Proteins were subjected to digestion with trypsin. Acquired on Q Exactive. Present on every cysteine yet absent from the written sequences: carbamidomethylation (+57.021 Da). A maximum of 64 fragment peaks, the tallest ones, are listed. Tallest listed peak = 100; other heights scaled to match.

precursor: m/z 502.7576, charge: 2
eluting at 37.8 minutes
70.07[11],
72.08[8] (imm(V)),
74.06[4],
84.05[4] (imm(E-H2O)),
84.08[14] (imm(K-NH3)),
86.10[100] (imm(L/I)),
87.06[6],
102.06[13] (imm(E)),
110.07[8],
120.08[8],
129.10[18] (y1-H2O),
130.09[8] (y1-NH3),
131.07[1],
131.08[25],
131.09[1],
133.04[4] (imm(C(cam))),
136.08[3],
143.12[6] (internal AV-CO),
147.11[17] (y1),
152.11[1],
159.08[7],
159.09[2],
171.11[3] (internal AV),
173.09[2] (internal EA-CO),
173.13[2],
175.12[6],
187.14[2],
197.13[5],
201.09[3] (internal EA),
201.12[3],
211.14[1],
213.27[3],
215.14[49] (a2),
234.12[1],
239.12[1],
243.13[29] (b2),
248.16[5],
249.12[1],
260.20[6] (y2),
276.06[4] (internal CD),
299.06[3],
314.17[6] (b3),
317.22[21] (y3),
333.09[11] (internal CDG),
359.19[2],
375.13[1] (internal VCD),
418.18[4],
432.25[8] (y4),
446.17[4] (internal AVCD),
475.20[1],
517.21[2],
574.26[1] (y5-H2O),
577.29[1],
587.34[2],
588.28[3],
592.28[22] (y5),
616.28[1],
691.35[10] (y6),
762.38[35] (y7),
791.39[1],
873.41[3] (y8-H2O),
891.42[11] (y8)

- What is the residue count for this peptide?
  Length: 9 residues.

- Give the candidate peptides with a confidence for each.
  LEAVCDGLK - high

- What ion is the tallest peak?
  The identity of the m/z 86.10 peak is imm(L/I): the immonium ion of leucine or isoleucine.

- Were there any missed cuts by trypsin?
  No.

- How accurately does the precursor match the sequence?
  A theoretical m/z of 502.7577 puts the error at -0.2 ppm.